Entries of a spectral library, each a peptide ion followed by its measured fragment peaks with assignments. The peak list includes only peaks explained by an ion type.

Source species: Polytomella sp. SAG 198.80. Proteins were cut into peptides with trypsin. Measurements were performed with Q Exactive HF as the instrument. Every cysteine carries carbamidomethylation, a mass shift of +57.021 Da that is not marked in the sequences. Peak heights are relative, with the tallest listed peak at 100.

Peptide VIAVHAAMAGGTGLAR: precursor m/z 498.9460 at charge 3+
185.165  17 "a2",
308.171  16 "internal-AVH",
416.261  18 "y4",
556.784  21 "y12^2+",
574.325  38 "y6",
631.353  64 "y7",
662.398  21 "b7",
702.384  50 "y8",
833.430  33 "y9",
904.468  100 "y10",
957.492  17 "y11-H2O",
975.498  99 "y11"
Assignment confidence: 0.99